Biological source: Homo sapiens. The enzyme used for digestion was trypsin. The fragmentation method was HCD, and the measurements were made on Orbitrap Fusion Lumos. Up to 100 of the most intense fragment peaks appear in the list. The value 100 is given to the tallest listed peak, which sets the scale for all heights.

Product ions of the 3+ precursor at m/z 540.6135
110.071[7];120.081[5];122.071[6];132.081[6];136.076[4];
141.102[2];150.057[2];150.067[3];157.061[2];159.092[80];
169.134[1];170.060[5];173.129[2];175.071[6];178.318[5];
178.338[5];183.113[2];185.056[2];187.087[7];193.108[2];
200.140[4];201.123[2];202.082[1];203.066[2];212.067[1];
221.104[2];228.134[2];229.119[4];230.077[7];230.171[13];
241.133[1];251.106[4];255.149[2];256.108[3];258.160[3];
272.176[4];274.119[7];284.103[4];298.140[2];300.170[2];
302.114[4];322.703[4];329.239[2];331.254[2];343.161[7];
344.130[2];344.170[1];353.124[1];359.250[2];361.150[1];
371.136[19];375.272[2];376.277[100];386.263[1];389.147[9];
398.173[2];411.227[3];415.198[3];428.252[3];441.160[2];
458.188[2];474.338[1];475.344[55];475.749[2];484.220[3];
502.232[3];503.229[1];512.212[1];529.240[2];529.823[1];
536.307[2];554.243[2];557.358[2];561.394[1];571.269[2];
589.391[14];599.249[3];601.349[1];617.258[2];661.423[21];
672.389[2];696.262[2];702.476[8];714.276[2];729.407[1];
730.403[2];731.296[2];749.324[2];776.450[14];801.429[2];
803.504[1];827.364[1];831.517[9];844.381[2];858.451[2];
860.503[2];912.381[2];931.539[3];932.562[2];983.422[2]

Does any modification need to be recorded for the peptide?
Yes, it is modified: a TMT 6/10/11-plex tag on K11.

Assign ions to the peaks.
376.277: y1 +K(tmt) | 475.344: y2 +V | 661.423: y3 +W | 776.450: y4 +D | 203.066: b2 +DS | 389.147: b3 +W | 502.232: b4 +L | 617.258: b5 +D | 731.296: b6 +N | 844.381: b7 +I | 359.250: y1-NH3 | 322.703: y3-NH3++ | 185.056: b2-H2O | 371.136: b3-H2O | 484.220: b4-H2O | 599.249: b5-H2O | 714.276: b6-NH3 | 827.364: b7-NH3 | 175.071: a2 | 361.150: a3 | 200.140: int(NI-CO) | 201.123: int(LD-CO) | 202.082: int(DN-CO) | 228.134: int(NI) | 229.119: int(LD) | 230.077: int(DN) | 256.108: int(SW-H2O) | 272.176: int(WL-CO) | 274.119: int(SW) | 300.170: int(WL) | 302.114: int(DW) | 343.161: int(LDN) | 415.198: int(WLD) | 458.188: int(DNID) | 529.240: int(WLDN) | 159.092: imm. W | 230.171: whole tag

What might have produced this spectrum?
DSWLDNIDWVK(tmt) (very strong, 99%)

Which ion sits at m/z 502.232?
m/z 502.232 is due to b4, that is, the first 4 residues (DSWL), charge 1+.

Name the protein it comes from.
CD2 antigen cytoplasmic tail-binding protein 2 (CD2BP2, O95400), residues 117 to 127.

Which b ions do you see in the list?
b2, b3, b4, b5, b6 and b7.